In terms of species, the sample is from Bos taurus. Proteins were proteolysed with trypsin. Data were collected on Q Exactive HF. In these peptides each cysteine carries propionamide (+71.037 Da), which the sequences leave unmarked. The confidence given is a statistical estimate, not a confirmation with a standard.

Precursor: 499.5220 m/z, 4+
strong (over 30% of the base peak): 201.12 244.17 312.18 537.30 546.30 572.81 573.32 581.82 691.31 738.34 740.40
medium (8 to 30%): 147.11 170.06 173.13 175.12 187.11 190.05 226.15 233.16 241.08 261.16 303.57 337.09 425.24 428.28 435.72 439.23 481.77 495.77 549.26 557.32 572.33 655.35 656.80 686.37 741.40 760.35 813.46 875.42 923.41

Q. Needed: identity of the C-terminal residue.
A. It is lysine (K).

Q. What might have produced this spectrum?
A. RISASPQHLTAFEEAIPK
Estimated confidence: very high

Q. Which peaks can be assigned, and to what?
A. y1 (147.11); int. IS-CO (173.13); int. IS (201.12); y2-H2O (226.15); y2 (244.17); y4 (428.28); b8++ (439.23); b9++ (495.77); b10-H2O++ (537.30); b10++ (546.30); y5 (557.32); b11-H2O++ (572.81); b11++ (581.82); b12++ (655.35); y6 (686.37); b7 (740.40)